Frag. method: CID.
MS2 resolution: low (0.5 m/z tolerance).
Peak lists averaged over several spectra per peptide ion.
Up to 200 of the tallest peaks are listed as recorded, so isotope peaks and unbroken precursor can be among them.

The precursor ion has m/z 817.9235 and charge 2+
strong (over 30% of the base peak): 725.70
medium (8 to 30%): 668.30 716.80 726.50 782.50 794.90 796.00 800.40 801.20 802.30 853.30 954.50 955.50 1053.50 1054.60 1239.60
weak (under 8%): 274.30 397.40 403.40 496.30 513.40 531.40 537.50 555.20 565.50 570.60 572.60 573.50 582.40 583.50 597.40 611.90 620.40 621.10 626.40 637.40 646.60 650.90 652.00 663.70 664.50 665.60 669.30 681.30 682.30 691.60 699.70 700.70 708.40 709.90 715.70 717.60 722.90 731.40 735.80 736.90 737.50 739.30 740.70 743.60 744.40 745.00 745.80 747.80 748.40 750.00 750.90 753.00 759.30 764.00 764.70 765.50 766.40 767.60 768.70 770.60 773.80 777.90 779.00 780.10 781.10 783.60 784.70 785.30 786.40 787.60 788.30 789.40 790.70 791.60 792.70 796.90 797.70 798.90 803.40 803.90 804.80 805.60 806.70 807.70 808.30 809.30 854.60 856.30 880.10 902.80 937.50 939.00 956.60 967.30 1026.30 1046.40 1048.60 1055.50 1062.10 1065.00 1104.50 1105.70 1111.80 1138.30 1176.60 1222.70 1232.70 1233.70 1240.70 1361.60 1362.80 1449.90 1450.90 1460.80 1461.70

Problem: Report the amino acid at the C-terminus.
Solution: Arginine, R.

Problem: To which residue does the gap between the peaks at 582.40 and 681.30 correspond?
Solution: Gap: 98.90 | Match: valine (V) | Residue mass: 99.07

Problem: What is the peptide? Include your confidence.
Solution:
1) GQPIWVTANHQEVR [99%]

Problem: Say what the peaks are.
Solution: 274.30 y2, 403.40 y3, 531.40 y4, 582.40 b5, 583.50 b5 iso1, 668.30 y5, 669.30 y5 iso1, 681.30 b6, 682.30 b6 iso1, 725.70 y12^2+, 782.50 y6 or b7, 853.30 y7 or b8, 937.50 y8-NH3, 954.50 y8, 955.50 y8 iso1, 1053.50 y9, 1054.60 y9 iso1, 1104.50 b10, 1105.70 b10 iso1, 1232.70 b11, 1233.70 b11 iso1, 1239.60 y10, 1240.70 y10 iso1, 1361.60 b12

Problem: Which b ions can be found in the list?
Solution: b5, b6, b10, b11 and b12.